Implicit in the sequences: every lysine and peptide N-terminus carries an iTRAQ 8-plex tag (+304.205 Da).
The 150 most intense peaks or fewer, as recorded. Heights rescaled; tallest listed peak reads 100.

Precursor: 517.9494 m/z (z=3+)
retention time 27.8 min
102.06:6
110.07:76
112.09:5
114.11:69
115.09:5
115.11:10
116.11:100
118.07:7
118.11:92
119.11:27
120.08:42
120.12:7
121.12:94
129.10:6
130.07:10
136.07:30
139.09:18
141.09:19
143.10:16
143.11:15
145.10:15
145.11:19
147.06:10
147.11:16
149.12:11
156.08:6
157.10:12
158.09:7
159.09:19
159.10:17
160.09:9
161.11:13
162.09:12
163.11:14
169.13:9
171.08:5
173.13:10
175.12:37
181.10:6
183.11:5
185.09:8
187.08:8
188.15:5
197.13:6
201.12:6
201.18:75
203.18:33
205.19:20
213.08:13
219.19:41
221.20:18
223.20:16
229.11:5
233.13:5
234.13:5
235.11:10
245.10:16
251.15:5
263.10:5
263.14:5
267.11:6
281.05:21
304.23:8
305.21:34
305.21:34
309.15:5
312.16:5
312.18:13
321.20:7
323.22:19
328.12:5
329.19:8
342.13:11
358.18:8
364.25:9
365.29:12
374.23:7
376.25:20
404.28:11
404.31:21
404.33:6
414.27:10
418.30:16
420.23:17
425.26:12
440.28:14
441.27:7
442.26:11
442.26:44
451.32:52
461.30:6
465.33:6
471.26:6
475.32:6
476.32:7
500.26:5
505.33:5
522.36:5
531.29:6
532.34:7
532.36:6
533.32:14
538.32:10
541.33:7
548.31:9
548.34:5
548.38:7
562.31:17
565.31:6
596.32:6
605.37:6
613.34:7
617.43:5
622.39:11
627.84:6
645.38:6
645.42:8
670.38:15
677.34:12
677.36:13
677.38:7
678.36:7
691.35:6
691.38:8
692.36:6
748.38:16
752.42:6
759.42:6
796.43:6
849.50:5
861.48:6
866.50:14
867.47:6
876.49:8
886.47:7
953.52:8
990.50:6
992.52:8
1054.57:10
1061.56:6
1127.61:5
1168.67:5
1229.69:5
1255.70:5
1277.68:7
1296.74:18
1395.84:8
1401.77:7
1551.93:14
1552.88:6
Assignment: WGEALEHLHR [99%]
Mods: only the fixed ones; Chemical formula: C63[13C]7H106N21[15N]O18; Calculated mass: 1550.8261 Da; Intensity explained: 32%; Cleavages seen: 9 of 9; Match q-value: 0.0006; Protein: Uncharacterized protein (RNASEL, A0ABI7WES0); Position in protein: 342-351; Protein's organism: Felis catus; Precursor neutral mass: 1550.826 Da
Identified fragments:
116.11: tag reporter
121.12: tag reporter
118.11: tag reporter
110.07: H immonium
114.11: tag reporter
175.12: y1
305.21: intact tag
119.11: tag reporter
159.09: W immonium
562.31: y4
748.38: b4
677.36: b3
312.18: y2
425.26: y3
115.11: tag reporter
548.31: b2
678.36: b3 M+1
158.09: y1-NH3
120.12: tag reporter
990.50: b6
691.35: y5
861.48: b5
1061.56: y9
112.09: R-NH3 immonium

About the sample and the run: Organism(s): Felis catus. Conditions of this sample: time: 7 days post-infection. Proteolytic enzyme: trypsin. The instrument was TripleTOF 5600.